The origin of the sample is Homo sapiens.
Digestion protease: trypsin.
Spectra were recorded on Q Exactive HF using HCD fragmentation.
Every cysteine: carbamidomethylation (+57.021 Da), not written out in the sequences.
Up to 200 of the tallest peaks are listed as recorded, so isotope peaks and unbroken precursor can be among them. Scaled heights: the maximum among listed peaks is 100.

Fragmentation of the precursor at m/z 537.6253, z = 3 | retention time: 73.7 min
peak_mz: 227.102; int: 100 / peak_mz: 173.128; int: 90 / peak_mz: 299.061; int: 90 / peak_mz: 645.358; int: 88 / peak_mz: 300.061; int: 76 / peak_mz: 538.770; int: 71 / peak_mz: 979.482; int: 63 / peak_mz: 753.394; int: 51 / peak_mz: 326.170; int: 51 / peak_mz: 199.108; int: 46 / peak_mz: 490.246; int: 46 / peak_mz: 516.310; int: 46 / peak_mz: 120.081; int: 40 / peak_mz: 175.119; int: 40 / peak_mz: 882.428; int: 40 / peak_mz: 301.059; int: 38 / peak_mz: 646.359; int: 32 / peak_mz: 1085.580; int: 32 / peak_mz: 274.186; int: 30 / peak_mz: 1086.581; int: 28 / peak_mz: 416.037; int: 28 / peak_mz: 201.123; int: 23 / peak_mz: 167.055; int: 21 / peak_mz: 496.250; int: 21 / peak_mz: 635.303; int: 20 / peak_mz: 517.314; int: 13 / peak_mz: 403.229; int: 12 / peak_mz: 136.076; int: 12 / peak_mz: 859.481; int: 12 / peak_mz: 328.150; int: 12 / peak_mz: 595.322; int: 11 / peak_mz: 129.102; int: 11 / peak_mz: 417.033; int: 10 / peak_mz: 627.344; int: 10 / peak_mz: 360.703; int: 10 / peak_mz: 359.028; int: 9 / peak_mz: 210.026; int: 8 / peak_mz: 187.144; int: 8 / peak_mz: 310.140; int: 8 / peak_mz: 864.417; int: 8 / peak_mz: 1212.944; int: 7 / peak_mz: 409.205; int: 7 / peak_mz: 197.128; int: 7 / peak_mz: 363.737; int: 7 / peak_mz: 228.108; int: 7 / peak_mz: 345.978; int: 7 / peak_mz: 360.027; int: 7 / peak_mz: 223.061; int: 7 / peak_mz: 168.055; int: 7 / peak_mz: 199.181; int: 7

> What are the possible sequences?
SLPEVPETIELEVR
ID confidence: 0.99
Runners-up: none close

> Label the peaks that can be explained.
a2 173.128
y5 645.358
internal PEV 326.170
y4 516.310
y1 175.119
y5 iso1 646.359
y9 1085.580
y2 274.186
y9 iso1 1086.581
b2 201.123
y4 iso1 517.314
y3 403.229
y7 859.481
internal PET 328.150
y5-18 627.344
internal PET-18 310.140
b4-18 409.205

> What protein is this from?
Basement membrane-specific heparan sulfate proteoglycan core protein (HSPG2, P98160), residues 4222 to 4235.

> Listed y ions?
y1, y2, y3, y4, y5, y7 and y9.

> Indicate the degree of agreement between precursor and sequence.
Using the theoretical m/z of 537.6260, one obtains an error of -1.4 ppm.